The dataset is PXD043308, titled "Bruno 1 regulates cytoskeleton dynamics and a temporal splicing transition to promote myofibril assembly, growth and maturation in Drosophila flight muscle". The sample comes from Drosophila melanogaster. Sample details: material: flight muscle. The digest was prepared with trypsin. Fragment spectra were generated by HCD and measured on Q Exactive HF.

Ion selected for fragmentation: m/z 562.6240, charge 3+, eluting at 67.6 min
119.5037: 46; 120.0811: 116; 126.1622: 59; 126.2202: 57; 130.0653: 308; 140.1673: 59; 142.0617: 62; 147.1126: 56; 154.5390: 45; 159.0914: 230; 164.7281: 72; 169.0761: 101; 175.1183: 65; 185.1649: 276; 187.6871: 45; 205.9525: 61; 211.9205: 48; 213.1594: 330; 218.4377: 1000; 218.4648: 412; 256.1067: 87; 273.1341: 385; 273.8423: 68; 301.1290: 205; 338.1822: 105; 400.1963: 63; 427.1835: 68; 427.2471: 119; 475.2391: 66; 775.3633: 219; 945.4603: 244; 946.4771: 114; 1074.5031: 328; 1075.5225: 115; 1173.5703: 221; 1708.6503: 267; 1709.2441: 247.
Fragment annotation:
175.1183,y1
338.1822,y2
475.2391,y3
775.3633,y5
945.4603,y7
1074.5031,y8
1173.5703,y9
301.1290,b2
400.1963,b3
273.1341,a2
159.0914,imm(W)
Putative peptide: NWVIVEGLNWHYR
Confidence: confident
Calculated monoisotopic mass: 1684.8474 Da
Explained intensity: 33%
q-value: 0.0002
Neutral mass: 1684.850 Da
Order not shown by the fragments: N1-W2, G7-L8, N9-W10